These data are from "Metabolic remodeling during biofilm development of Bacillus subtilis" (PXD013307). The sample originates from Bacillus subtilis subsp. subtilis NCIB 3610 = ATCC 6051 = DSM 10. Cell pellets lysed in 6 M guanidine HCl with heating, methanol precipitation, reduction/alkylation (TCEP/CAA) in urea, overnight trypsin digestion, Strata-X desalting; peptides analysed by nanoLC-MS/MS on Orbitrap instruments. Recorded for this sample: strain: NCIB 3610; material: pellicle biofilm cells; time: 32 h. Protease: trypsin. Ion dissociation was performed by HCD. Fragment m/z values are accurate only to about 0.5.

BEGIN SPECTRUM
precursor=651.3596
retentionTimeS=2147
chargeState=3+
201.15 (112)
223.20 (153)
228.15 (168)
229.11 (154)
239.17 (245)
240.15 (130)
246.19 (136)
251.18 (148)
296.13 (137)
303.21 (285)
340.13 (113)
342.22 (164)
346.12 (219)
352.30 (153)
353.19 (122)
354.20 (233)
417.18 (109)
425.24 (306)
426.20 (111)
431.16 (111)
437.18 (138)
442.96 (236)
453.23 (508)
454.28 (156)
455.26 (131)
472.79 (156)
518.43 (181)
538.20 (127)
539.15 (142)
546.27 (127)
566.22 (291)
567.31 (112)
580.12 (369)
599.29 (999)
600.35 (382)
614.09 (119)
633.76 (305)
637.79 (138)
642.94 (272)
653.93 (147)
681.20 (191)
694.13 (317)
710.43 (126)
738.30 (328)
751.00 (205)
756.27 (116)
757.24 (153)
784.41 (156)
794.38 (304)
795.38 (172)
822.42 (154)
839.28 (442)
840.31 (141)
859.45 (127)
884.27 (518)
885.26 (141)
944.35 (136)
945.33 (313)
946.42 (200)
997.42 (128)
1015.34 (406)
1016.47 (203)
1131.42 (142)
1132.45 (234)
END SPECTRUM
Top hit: LTTHILDLTC(cam)GKPAANVK
Estimated probability: 99%
Competing matches: none
Modifications: carbamidomethylation on C10
Formula: C85H146N24O26S
Theoretical neutral mass: 1951.0561 Da
Precursor mass error: +0.5 ppm
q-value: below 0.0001
Protein match: 5-hydroxyisourate hydrolase (pucM, O32142)
Protein positions: 4-21
Organism: Bacillus subtilis
Precursor neutral mass: 1951.057 Da
Order not shown by the fragments: L1-H4, L8-T9, G11-K12, P13-A14, A15-N16, V17-K18
Peak annotations: 228.15 (y2-H2O+) | 246.19 (y2+) | 340.13 (b6++) | 342.22 (y3-H2O+) | 425.24 (y12+++ or a4+) | 431.16 (y4+) | 453.23 (b4+) | 454.28 (b4+ iso1) | 472.79 (y9++) | 566.22 (b5+) | 567.31 (b5+ iso1) | 580.12 (y11++ or y16+++) | 599.29 (y6+) | 600.35 (y6+ iso1) | 637.79 (y12++) | 694.13 (y13++) | 710.43 (y7-NH3+) | 784.41 (y8+) | 794.38 (b7+) | 795.38 (b7+ iso1) | 944.35 (y9+)